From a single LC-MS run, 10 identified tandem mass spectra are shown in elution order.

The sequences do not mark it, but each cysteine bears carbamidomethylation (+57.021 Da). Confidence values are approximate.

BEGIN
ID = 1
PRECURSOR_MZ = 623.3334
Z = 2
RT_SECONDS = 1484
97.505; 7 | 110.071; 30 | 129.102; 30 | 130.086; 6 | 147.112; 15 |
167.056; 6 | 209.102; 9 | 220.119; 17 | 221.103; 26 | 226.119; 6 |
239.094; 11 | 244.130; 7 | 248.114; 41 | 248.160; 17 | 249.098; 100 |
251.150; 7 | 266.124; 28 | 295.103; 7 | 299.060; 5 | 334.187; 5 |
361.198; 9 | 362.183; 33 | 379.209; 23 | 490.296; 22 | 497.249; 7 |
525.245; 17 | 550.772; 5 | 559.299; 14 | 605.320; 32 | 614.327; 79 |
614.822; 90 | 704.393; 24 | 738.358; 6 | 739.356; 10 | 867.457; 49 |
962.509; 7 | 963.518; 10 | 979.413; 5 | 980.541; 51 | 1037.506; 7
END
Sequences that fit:
#1 QHLYVDKNTK	99%
Formula: C55H88N16O17
Explained intensity: 84%
Backbone bonds with an ion: 8 of 9
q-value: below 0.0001
Organism: Homo sapiens
Measured neutral mass: 1244.652 Da
Annotated peaks:
110.071	immonium H
129.102	y(1)-H2O
130.086	y(1)-NH3
147.112	y(1)
244.130	int. DK
248.114	b(2)-H2O
248.160	y(2)
249.098	b(2)-NH3
251.150	int. HL
266.124	b(2)
361.198	b(3)-H2O
362.183	b(3)-NH3
379.209	b(3)
490.296	y(4)
525.245	b(4)-NH3
559.299	y(9) 2+
605.320	y(5)
614.327	precursor-H2O 2+
614.822	precursor-NH3 2+
704.393	y(6)
738.358	b(6)-H2O
867.457	y(7)
963.518	y(8)-NH3
980.541	y(8)

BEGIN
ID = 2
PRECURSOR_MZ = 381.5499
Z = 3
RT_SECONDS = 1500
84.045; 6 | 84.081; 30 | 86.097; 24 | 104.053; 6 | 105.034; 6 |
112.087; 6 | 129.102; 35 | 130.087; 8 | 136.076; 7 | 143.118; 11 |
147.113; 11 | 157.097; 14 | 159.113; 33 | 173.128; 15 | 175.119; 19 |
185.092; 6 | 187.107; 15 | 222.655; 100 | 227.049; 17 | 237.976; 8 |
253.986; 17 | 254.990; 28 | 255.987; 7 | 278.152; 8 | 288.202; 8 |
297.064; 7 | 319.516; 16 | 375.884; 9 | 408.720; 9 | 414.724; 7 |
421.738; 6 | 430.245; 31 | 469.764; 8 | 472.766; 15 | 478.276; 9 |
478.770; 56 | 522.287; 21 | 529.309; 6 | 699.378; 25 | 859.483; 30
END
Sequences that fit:
#1 VSPPKRAEMK	99%
Formula: C49H87N15O14S
Explained intensity: 46%
Backbone bonds with an ion: 5 of 9
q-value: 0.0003
Measured neutral mass: 1141.628 Da
Annotated peaks:
84.045	immonium E-H2O
84.081	immonium K-NH3
104.053	immonium M
112.087	immonium R-NH3
129.102	y(1)-H2O
130.087	y(1)-NH3
147.113	y(1)
159.113	a(2)
187.107	b(2)
278.152	y(2)
319.516	y(8) 3+
430.245	y(7) 2+
469.764	y(8)-H2O 2+
478.770	y(8) 2+
522.287	y(9) 2+
859.483	y(7)

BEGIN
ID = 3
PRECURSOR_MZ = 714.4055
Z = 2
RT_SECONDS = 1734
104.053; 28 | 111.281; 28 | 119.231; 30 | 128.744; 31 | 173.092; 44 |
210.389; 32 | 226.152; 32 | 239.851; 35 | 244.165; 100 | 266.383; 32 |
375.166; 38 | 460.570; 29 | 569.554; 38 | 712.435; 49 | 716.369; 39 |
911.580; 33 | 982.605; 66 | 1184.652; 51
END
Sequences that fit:
#1 TAMAAAKAPTKAAPK	90%
Formula: C62H110N18O18S
Explained intensity: 61%
Backbone bonds with an ion: 6 of 14
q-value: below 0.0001
Measured neutral mass: 1426.796 Da
Annotated peaks:
104.053	immonium M
173.092	b(2)
244.165	y(2)
375.166	b(4)
712.435	y(7)
716.369	b(8)
911.580	y(9)
982.605	y(10)
1184.652	b(13)

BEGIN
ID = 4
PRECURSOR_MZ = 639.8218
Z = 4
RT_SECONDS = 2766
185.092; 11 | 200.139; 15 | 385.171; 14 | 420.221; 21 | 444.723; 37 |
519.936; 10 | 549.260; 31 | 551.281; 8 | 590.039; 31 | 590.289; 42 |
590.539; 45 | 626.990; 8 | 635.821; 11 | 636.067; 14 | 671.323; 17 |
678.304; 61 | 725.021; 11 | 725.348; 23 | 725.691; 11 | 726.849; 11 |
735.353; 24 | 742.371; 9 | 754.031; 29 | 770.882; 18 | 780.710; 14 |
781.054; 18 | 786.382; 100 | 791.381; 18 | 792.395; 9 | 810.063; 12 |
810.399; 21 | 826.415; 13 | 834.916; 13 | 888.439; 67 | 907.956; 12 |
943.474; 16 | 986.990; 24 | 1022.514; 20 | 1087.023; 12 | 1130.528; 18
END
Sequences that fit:
#1 KAPSEASAQEQREKQPLEESASR	99%
Formula: C104H174N34O41
Explained intensity: 87%
Backbone bonds with an ion: 15 of 22
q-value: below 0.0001
Organism: Homo sapiens
Measured neutral mass: 2555.258 Da
Annotated peaks:
185.092	int. PS
200.139	b(2)
385.171	int. APSE
420.221	y(4)
444.723	y(8) 2+
519.936	y(13) 3+
549.260	y(5)
590.039	y(21) 4+
590.289	y(21) 4+ isotope
590.539	y(21) 4+ 2nd isotope
626.990	b(17) 3+
671.323	b(7)
678.304	y(6)
725.021	y(19) 3+
725.348	b(8)-NH3
742.371	b(8)
754.031	y(20) 3+
770.882	b(14) 2+
786.382	y(21) 3+
791.381	y(7)
810.063	y(22) 3+
810.399	y(22) 3+ isotope
826.415	b(15)-NH3 2+
834.916	b(15) 2+
888.439	y(8)
907.956	y(15) 2+
943.474	y(16) 2+
986.990	y(17) 2+
1022.514	y(18) 2+
1087.023	y(19) 2+
1130.528	y(20) 2+

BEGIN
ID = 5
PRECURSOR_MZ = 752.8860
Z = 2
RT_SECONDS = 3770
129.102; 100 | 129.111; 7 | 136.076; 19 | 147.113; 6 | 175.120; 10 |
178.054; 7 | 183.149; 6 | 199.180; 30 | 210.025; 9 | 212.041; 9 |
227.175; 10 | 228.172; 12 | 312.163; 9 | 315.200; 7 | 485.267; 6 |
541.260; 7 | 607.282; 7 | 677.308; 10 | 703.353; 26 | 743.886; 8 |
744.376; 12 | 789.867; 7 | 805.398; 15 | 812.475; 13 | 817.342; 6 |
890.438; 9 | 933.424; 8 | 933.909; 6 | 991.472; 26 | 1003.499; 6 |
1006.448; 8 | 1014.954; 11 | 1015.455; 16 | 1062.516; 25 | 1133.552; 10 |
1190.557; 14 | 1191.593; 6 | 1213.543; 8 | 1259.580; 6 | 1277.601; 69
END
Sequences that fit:
#1 VKSGAAWTCQQLR	99%
Formula: C64H105N21O19S
Explained intensity: 41%
Backbone bonds with an ion: 8 of 12
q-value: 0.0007
Organism: Homo sapiens
Measured neutral mass: 1503.757 Da
Annotated peaks:
175.120	y(1)
228.172	b(2)
315.200	b(3)
703.353	y(12) 2+
743.886	precursor-H2O 2+
744.376	precursor-NH3 2+
805.398	y(6)
991.472	y(7)
1062.516	y(8)
1133.552	y(9)
1190.557	y(10)
1259.580	y(11)-H2O
1277.601	y(11)

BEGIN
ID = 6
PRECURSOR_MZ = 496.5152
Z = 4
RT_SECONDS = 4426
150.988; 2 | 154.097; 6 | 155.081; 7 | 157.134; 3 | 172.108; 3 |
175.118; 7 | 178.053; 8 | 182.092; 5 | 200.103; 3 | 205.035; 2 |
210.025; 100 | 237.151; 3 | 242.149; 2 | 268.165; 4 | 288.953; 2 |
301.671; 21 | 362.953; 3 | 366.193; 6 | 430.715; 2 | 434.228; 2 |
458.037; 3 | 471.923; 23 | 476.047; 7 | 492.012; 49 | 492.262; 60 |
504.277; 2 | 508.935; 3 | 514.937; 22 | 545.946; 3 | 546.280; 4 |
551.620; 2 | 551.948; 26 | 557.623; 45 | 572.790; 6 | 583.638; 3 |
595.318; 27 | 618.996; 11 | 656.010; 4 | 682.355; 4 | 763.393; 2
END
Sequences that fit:
#1 QAIQELRANVEEERAAR	99%
Formula: C81H139N29O29
Explained intensity: 61%
Backbone bonds with an ion: 12 of 16
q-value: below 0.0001
Organism: Homo sapiens
Measured neutral mass: 1982.032 Da
Annotated peaks:
172.108	a(2)
175.118	y(1)
182.092	b(2)-H2O
200.103	b(2)
237.151	y(4) 2+
242.149	int. IQ
301.671	y(5) 2+
366.193	y(6) 2+
430.715	y(7) 2+
434.228	y(11) 3+
471.923	y(12) 3+
492.012	precursor-H2O 4+
492.262	precursor-NH3 4+
514.937	y(13) 3+
557.623	y(14) 3+
572.790	y(10) 2+
595.318	y(15) 3+
618.996	y(16) 3+
682.355	b(12)-H2O 2+
763.393	y(13)-NH3 2+

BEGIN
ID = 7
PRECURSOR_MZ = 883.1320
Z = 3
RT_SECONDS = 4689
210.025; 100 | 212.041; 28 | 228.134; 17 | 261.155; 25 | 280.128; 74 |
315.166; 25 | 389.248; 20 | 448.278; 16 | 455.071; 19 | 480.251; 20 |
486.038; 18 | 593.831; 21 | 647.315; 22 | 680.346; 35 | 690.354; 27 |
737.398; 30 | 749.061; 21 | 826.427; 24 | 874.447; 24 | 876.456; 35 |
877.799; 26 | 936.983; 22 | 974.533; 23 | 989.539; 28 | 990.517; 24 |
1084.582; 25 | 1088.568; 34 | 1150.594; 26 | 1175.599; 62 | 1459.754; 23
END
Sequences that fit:
#1 AAYNQVKTIAQGNLSNTDVQAAKNK	90%
Formula: C112H187N35O39
Explained intensity: 40%
Backbone bonds with an ion: 11 of 24
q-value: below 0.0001
Organism: Homo sapiens
Measured neutral mass: 2646.374 Da
Annotated peaks:
261.155	y(2)
315.166	int. NLS
389.248	y(3)
647.315	b(6)
680.346	b(13) 2+
876.456	b(8)
936.983	y(18) 2+
974.533	y(9)
989.539	b(9)
1088.568	y(10)
1175.599	y(11)
1459.754	y(14)

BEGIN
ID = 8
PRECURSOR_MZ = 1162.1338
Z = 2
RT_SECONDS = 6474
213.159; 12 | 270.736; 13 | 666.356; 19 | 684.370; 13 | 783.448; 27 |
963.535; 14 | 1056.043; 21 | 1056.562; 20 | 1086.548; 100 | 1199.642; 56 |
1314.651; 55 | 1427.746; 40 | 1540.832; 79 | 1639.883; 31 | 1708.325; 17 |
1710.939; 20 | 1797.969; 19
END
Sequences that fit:
#1 LVGQGASAVLLDLPNSGGEAQAKK	90%
Formula: C100H171N29O34
Explained intensity: 91%
Backbone bonds with an ion: 10 of 23
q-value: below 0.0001
Organism: Homo sapiens
Measured neutral mass: 2322.253 Da
Annotated peaks:
213.159	b(2)
666.356	b(8)-H2O
684.370	b(8)
783.448	b(9)
963.535	y(20) 2+
1056.043	y(22) 2+
1086.548	y(11)
1199.642	y(12)
1314.651	y(13)
1427.746	y(14)
1540.832	y(15)
1639.883	y(16)
1710.939	y(17)
1797.969	y(18)

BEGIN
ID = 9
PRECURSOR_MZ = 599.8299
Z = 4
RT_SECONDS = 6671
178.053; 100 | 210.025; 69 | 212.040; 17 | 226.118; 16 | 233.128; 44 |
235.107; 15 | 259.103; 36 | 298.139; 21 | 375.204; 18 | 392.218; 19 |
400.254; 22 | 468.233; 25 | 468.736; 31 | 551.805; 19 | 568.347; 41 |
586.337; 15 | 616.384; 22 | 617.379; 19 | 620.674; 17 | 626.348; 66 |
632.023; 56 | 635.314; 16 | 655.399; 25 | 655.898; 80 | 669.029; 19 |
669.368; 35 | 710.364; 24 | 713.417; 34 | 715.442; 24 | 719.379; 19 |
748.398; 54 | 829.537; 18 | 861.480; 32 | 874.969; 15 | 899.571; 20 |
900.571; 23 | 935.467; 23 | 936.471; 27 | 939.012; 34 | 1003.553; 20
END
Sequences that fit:
#1 KAVTPAPPIKRWELSSDQPYL	90%
Formula: C111H174N28O31
Explained intensity: 21%
Backbone bonds with an ion: 5 of 20
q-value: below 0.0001
Organism: Homo sapiens
Measured neutral mass: 2395.290 Da
Annotated peaks:
392.218	y(3)
400.254	b(4)
568.347	b(6)
626.348	b(17) 3+
635.314	y(5)
669.029	b(18) 3+
669.368	b(18) 3+ isotope
939.012	b(17) 2+
Another precursor seems to contribute: YRDTVLLPQTSFPMK [z=3] - y(3) 375.204, b(6) 748.398, b(7) 861.480, y(8) 935.467

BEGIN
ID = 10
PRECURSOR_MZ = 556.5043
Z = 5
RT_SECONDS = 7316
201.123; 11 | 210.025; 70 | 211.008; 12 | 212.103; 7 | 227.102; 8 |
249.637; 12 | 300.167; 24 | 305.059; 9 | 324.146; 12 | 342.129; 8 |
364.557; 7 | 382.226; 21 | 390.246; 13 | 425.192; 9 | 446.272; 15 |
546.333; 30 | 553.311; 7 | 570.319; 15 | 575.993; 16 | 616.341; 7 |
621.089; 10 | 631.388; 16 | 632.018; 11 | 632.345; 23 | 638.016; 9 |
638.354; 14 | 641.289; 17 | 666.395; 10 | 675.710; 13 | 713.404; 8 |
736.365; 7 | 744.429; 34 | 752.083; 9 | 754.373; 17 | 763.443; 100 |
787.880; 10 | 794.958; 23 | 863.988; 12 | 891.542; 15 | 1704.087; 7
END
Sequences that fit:
#1 GKNPEDLIWHTPEGISIKPLYSKR	99%
Formula: C127H200N34O36
Explained intensity: 71%
Backbone bonds with an ion: 15 of 23
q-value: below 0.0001
Organism: Homo sapiens
Measured neutral mass: 2777.485 Da
Annotated peaks:
201.123	int. IS
212.103	int. NP
227.102	int. PE
300.167	b(3)
324.146	int. WH
342.129	int. PED
364.557	y(9) 3+
382.226	y(6) 2+
390.246	y(3)
425.192	int. WHT
446.272	y(7) 2+
546.333	y(9) 2+
553.311	y(4)
575.993	y(15) 3+
631.388	y(11) 2+
638.016	y(16) 3+
638.354	y(16) 3+ isotope
641.289	b(6)
666.395	y(5)
675.710	y(17) 3+
713.404	y(18) 3+
736.365	b(7)-H2O
744.429	y(13) 2+
754.373	b(7)
763.443	y(6)
787.880	b(14) 2+
794.958	y(14) 2+
891.542	y(7)

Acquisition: Species listed for the study: Homo sapiens and Mus musculus. Protease: trypsin. Tandem mass spectra were obtained on Q Exactive.